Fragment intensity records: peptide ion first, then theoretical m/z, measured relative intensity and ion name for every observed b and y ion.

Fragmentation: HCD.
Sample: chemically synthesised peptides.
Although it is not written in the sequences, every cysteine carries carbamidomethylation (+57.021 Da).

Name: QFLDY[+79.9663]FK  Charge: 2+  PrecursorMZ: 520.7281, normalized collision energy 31
(147.113 1400) "y1",
(276.134 600) "b2",
(294.181 2000) "y2",
(383.165 1600) "y5++",
(389.218 300) "b3",
(456.699 200) "y6++",
(537.211 4299) "y3",
(652.238 10000) "y4",
(765.322 6802) "y5",
(894.343 300) "b6",
(912.390 800) "y6"

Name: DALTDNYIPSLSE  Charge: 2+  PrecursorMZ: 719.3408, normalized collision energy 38
(148.060 7002) "y1",
(187.071 2200) "b2",
(235.092 10000) "y2",
(300.155 2200) "b3",
(348.177 700) "y3",
(401.203 1000) "b4",
(435.209 400) "y4",
(532.261 4399) "y5",
(630.273 600) "b6",
(645.345 500) "y6",
(793.336 2900) "b7",
(906.420 300) "b8"

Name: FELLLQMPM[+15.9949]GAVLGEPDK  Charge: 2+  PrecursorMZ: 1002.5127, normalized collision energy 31
(147.113 500) "y1",
(262.140 500) "y2",
(277.118 9302) "b2",
(359.193 5400) "y3",
(390.202 10000) "b3",
(488.235 300) "y4",
(503.286 3501) "b4",
(545.257 2700) "y5",
(565.282 1200) "y11++",
(616.370 1000) "b5",
(630.802 200) "y12++",
(658.341 2800) "y6",
(744.429 700) "b6",
(757.409 1000) "y7",
(828.446 400) "y8",
(875.470 700) "b7",
(885.468 1200) "y9",
(1032.503 300) "y10",
(1129.556 7598) "y11",
(1260.596 2600) "y12",
(1388.655 1100) "y13",
(1501.739 1100) "y14",
(1614.823 100) "y15"

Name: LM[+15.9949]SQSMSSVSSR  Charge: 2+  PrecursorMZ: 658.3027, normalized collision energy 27
(175.119 600) "y1",
(261.127 5000) "b2",
(262.151 600) "y2",
(348.159 400) "b3",
(349.183 1300) "y3",
(448.251 400) "y4",
(476.217 900) "b4",
(535.283 800) "y5",
(563.249 500) "b5",
(601.761 1300) "y11++",
(622.315 3000) "y6",
(753.356 1600) "y7",
(840.388 4299) "y8",
(968.447 1700) "y9",
(1055.479 10000) "y10"

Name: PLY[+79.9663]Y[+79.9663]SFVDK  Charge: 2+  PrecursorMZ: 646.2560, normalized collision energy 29
(147.113 8301) "y1",
(211.144 1801) "b2",
(262.140 10000) "y2",
(361.208 1100) "y3",
(454.174 3899) "b3",
(597.730 1400) "y8++",
(697.203 4299) "b4",
(784.235 1801) "b5",
(838.338 900) "y6",
(1081.368 9302) "y7",
(1145.399 1500) "b8",
(1194.452 3301) "y8"

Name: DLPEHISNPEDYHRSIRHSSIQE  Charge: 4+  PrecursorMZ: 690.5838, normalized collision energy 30
(148.060 5366) "y1",
(229.118 2927) "b2",
(276.119 1219) "y2",
(592.273 732) "b5",
(618.634 975) "y15+++",
(705.357 975) "b6",
(756.887 2195) "y12++",
(769.040 4146) "y19+++",
(791.044 1464) "b20+++",
(812.055 488) "y20+++",
(814.400 2439) "y13++",
(828.739 2683) "b21+++",
(844.406 10000) "y21+++",
(871.425 2195) "b22+++",
(878.922 732) "y14++",
(906.432 732) "b8",
(927.448 3660) "y15++",
(984.470 975) "y16++",
(1027.986 4146) "y17++",
(1084.528 2195) "y18++",
(1153.057 732) "y19++"

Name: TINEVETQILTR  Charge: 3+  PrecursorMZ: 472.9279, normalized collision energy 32
(175.119 4399) "y1",
(215.139 3999) "b2",
(276.167 1200) "y2",
(329.182 1801) "b3",
(389.251 8799) "y3",
(458.225 4299) "b4",
(502.335 10000) "y4",
(557.293 1200) "b5",
(630.393 2500) "y5",
(686.336 1000) "b6",
(731.441 1300) "y6",
(860.484 1801) "y7",
(959.552 2000) "y8"

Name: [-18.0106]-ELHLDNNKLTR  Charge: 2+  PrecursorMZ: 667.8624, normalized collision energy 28
(175.119 1700) "y1",
(225.123 400) "b2",
(276.167 1801) "y2",
(362.182 10000) "b3",
(389.251 1600) "y3",
(475.266 2700) "b4",
(487.275 700) "y8++",
(517.346 800) "y4",
(555.804 7798) "y9++",
(580.807 200) "b10++",
(590.293 3201) "b5",
(631.389 1300) "y5",
(704.336 700) "b6",
(745.432 3999) "y6",
(818.379 400) "b7",
(860.458 7500) "y7",
(946.474 800) "b8",
(973.543 5298) "y8",
(1059.558 600) "b9",
(1160.606 500) "b10"

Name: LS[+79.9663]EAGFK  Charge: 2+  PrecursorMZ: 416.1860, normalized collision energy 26
(147.113 5400) "y1",
(281.090 1801) "b2",
(294.181 3101) "y2",
(351.203 5898) "y3",
(422.240 10000) "y4",
(551.282 6401) "y5",
(718.281 9702) "y6"

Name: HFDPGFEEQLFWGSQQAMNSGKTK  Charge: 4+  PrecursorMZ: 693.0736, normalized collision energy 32
(147.113 1600) "y1",
(248.160 1801) "y2",
(277.622 200) "b5++",
(285.135 2400) "b2",
(351.156 800) "b6++",
(376.255 300) "y3",
(383.200 300) "y7++",
(400.162 4800) "b3",
(415.677 1700) "b7++",
(418.718 200) "y8++",
(433.277 900) "y4",
(480.198 1801) "b8++",
(497.214 100) "b4",
(520.309 1500) "y5",
(544.228 400) "b9++",
(546.777 600) "y10++",
(554.236 8999) "b5",
(590.293 1300) "y11++",
(600.770 1000) "b10++",
(618.804 7500) "y12++",
(634.352 2600) "y6",
(647.316 400) "y17+++",
(674.304 800) "b11++",
(690.330 400) "y18+++",
(701.304 9902) "b6",
(711.843 10000) "y13++",
(758.360 200) "y20+++",
(765.392 2900) "y7",
(785.378 9702) "y14++",
(830.347 7202) "b7",
(836.429 3799) "y8",
(841.920 3899) "y15++",
(903.400 200) "b15++",
(905.949 1500) "y16++",
(959.389 2600) "b8",
(964.488 2000) "y9",
(970.470 500) "y17++",
(1087.448 4600) "b9",
(1092.547 1000) "y10",
(1108.526 200) "y19++",
(1179.579 900) "y11",
(1185.563 200) "y21++",
(1200.532 1100) "b10",
(1236.600 3899) "y12",
(1347.600 500) "b11",
(1422.679 700) "y13",
(1569.748 200) "y14"

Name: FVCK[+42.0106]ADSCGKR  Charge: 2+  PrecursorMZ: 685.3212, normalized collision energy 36
(175.119 3000) "y1",
(247.144 2400) "b2",
(407.175 900) "b3",
(562.253 2900) "y9++",
(607.298 7700) "y5",
(722.325 3999) "y6",
(793.362 8198) "y7",
(963.468 5400) "y8",
(1123.498 10000) "y9"

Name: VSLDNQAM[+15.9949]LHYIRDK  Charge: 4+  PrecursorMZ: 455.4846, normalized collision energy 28
(147.113 1200) "y1",
(187.108 3201) "b2",
(300.192 200) "b3",
(347.698 200) "y5++",
(388.206 500) "y9+++",
(415.219 1801) "b4",
(416.227 2300) "y6++",
(418.241 2400) "y3",
(468.907 500) "y11+++",
(472.769 1899) "y7++",
(507.249 200) "y12+++",
(529.262 1000) "b5",
(531.325 3999) "y4",
(544.944 700) "y13+++",
(546.287 6401) "y8++",
(563.271 200) "b10++",
(581.805 10000) "y9++",
(645.835 1600) "y10++",
(657.320 500) "b6",
(694.388 3401) "y5",
(702.856 3301) "y11++",
(728.357 4199) "b7",
(760.370 9302) "y12++",
(831.447 2300) "y6",
(944.531 1000) "y7",
(1091.567 200) "y8"